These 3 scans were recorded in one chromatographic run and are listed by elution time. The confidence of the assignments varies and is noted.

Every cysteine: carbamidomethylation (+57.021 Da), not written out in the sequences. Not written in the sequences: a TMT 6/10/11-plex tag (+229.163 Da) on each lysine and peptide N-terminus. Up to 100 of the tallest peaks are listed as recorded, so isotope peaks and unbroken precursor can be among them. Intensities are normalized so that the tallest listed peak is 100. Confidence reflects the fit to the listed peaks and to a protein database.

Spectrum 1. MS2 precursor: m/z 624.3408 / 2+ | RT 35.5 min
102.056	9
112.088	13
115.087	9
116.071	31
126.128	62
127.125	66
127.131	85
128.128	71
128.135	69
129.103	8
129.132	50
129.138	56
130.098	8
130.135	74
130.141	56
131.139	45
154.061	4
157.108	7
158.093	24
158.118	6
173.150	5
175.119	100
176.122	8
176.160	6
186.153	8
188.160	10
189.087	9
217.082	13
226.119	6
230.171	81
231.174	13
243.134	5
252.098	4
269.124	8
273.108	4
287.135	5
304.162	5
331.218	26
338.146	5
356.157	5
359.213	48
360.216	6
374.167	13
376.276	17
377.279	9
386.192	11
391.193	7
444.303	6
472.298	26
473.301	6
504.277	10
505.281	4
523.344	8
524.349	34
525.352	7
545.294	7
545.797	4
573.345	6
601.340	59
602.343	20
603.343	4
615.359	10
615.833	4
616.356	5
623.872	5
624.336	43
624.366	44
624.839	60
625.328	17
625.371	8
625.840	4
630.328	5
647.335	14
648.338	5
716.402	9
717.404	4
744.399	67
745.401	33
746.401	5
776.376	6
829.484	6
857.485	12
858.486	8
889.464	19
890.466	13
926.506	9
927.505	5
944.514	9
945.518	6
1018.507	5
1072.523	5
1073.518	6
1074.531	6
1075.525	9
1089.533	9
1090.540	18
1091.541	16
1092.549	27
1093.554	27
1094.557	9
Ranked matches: {"ELEE(me)ISER": "45%", "ELEE(me)LSER": "45%"}
I/L variants: identical fragment masses.
Interpreted peaks (top candidate): 175.119 = y(1); 304.162 = y(2); 391.193 = y(3); 504.277 = y(4); 647.335 = y(5); 776.376 = y(6); 889.464 = y(7); 359.213 = b(1); 472.298 = b(2); 601.340 = b(3); 744.399 = b(4); 857.485 = b(5); 944.514 = b(6); 157.108 = y(1)-H2O; 158.093 = y(1)-NH3; 287.135 = y(2)-NH3; 374.167 = y(3)-NH3; 926.506 = b(6)-H2O; 331.218 = a(1); 444.303 = a(2); 573.345 = a(3); 716.402 = a(4); 829.484 = a(5); 624.336 = precursor(2+); 189.087 = int. SE-CO; 217.082 = int. SE; 243.134 = int. LE; 273.108 = int. EE(me); 386.192 = int. LEE(me); 102.056 = imm(E); 112.088 = imm(R-NH3); 230.171 = cleaved tag; 126.128 = reporter; 127.125 = reporter; 127.131 = reporter; 128.128 = reporter; 128.135 = reporter; 129.132 = reporter; 129.138 = reporter; 130.135 = reporter; 130.141 = reporter; 131.139 = reporter; 176.122 = y(1)+i; 231.174 = cleaved tag+i; 360.216 = b(1)+i; 473.301 = b(2)+i; 505.281 = y(4)+i; 602.343 = b(3)+i; 603.343 = b(3)+2i; 624.839 = precursor(2+)+i; 648.338 = y(5)+i; 717.404 = a(4)+i; 745.401 = b(4)+i; 746.401 = b(4)+2i; 858.486 = b(5)+i; 890.466 = y(7)+i; 927.505 = b(6)-H2O+i; 945.518 = b(6)+i

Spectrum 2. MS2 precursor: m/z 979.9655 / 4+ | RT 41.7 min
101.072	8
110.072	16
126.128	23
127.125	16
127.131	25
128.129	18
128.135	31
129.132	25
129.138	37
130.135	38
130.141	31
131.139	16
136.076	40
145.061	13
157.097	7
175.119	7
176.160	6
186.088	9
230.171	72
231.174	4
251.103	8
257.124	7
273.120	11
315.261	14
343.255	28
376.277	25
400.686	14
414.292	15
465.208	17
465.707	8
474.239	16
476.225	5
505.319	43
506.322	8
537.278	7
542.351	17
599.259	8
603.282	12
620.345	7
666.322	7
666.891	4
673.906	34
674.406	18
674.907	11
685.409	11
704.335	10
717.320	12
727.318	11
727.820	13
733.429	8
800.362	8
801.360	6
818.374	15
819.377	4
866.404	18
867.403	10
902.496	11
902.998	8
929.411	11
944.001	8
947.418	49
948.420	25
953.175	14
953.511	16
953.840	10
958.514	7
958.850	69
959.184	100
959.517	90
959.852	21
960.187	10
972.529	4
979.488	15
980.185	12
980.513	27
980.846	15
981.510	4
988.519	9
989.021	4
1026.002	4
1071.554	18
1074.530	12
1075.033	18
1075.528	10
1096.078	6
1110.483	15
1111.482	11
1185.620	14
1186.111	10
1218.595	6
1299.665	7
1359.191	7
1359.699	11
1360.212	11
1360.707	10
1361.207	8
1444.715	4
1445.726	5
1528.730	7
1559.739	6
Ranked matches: {"EDENTEYSGQAVQSPPSGHIDVQTHLAEEFNTR with an M+2 precursor": "98%"}
PTMs: only the fixed ones
Formula: C163[13C]4H253N46[15N]O62
Explained intensity: 43%
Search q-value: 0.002
Order not shown by the fragments: E1-D2, S8-S14, P16-I20, V22-L26, A27-E28, F30-T32
Interpreted peaks: 175.119 = y(1); 537.278 = y(4); 666.322 = y(5); 866.404 = y(7); 1444.715 = y(12); 1559.739 = y(13); 1026.002 = y(18)(2+); 1074.530 = y(19)(2+); 474.239 = b(2); 603.282 = b(3); 717.320 = b(4); 818.374 = b(5); 947.418 = b(6); 1110.483 = b(7); 800.362 = b(5)-H2O; 929.411 = b(6)-H2O; 257.124 = int. GQA; 273.120 = int. SGQ; 476.225 = int. PPSGH; 101.072 = imm(Q); 110.072 = imm(H); 136.076 = imm(Y); 230.171 = cleaved tag; 126.128 = reporter; 127.125 = reporter; 127.131 = reporter; 128.129 = reporter; 128.135 = reporter; 129.132 = reporter; 129.138 = reporter; 130.135 = reporter; 130.141 = reporter; 131.139 = reporter; 231.174 = cleaved tag+i; 801.360 = b(5)-H2O+i; 819.377 = b(5)+i; 867.403 = y(7)+i; 948.420 = b(6)+i; 1075.033 = y(19)(2+)+i; 1075.528 = y(19)(2+)+2i; 1111.482 = b(7)+i; 1445.726 = y(12)+i

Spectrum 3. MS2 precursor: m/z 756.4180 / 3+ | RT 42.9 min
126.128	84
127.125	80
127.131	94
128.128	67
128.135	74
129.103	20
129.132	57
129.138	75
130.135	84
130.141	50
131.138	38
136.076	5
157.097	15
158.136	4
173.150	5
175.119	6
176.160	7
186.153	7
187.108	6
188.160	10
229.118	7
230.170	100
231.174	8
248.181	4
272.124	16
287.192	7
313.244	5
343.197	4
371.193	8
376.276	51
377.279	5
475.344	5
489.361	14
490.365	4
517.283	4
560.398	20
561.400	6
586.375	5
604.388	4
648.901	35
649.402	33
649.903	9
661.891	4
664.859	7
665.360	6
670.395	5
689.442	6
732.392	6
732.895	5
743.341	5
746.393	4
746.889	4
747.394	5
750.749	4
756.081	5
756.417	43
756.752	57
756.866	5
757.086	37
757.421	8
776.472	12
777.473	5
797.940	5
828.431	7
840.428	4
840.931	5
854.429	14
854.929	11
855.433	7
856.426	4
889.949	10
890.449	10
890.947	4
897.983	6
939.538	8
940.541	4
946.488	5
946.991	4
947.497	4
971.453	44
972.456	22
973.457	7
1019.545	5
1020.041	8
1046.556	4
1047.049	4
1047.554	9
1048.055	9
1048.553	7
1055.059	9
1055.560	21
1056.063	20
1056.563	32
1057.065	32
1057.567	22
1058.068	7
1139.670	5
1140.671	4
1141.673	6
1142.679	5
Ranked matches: {"GTED(-h2o)ELDKYSEALK": "70%", "GTEDE(-h2o)LDKYSEALK": "10%", "GTEDELD(-h2o)KYSEALK": "5%"}
Localization is not certain.
Interpreted peaks (top candidate): 376.276 = y(1); 489.361 = y(2); 560.398 = y(3); 689.442 = y(4); 776.472 = y(5); 939.538 = y(6); 648.901 = y(7)(2+); 287.192 = b(1); 517.283 = b(3); 743.341 = b(5); 971.453 = b(7); 664.859 = b(8)(2+); 746.393 = b(9)(2+); 854.429 = b(11)(2+); 889.949 = b(12)(2+); 946.488 = b(13)(2+); 756.417 = precursor(3+); 586.375 = int. LDK; 136.076 = imm(Y); 230.170 = cleaved tag; 126.128 = reporter; 127.125 = reporter; 127.131 = reporter; 128.128 = reporter; 128.135 = reporter; 129.132 = reporter; 129.138 = reporter; 130.135 = reporter; 130.141 = reporter; 131.138 = reporter; 231.174 = cleaved tag+i; 377.279 = y(1)+i; 490.365 = y(2)+i; 561.400 = y(3)+i; 649.402 = y(7)(2+)+i; 649.903 = y(7)(2+)+2i; 665.360 = b(8)(2+)+i; 746.889 = b(9)(2+)+i; 747.394 = b(9)(2+)+2i; 756.752 = precursor(3+)+i; 757.086 = precursor(3+)+2i; 757.421 = precursor(3+)+3i; 777.473 = y(5)+i; 854.929 = b(11)(2+)+i; 855.433 = b(11)(2+)+2i; 890.449 = b(12)(2+)+i; 890.947 = b(12)(2+)+2i; 940.541 = y(6)+i; 946.991 = b(13)(2+)+i; 947.497 = b(13)(2+)+2i; 972.456 = b(7)+i; 973.457 = b(7)+2i

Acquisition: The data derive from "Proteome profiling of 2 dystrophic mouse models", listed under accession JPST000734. The specimen is from Mus musculus. Experimental condition: strain: C57BL/6 background; material: tibialis anterior muscle; health: mixed: healthy and Duchenne muscular dystrophy models; time: 80 weeks of age; multiplexed genotypes: wild type, mdx, mdx52 (3 mice each); fraction: IEF fraction 29. The peptides result from digestion with trypsin. Instrument = Q Exactive; fragmentation = HCD.